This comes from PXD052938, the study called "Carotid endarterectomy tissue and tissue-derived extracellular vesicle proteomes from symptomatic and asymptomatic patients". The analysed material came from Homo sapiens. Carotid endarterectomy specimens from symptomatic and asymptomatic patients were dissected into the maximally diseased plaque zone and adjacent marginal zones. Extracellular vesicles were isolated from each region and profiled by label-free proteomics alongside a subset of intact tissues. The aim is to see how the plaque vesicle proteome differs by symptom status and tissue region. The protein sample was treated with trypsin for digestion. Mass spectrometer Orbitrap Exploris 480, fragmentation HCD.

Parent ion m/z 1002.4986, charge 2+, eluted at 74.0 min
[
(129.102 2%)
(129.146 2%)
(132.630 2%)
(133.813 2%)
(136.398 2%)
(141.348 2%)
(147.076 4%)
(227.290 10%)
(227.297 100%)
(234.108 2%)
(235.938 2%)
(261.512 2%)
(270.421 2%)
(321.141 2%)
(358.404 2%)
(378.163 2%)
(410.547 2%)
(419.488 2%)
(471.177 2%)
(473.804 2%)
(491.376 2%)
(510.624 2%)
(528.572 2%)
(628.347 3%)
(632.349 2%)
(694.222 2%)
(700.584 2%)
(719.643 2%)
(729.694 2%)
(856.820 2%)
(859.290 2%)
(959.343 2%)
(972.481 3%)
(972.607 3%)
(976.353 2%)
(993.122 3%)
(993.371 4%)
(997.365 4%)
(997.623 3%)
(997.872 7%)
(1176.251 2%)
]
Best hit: WVQTLSEQVQEELLSSQ
Reliability: 80%
Alternatives: another sequence or form, probability 20%
Neutral mass: 2002.983 Da
Labelled peaks:
ion	m/z
y_1	147.076
y_2	234.108
y_3	321.141
b_5	628.347
b_8	972.481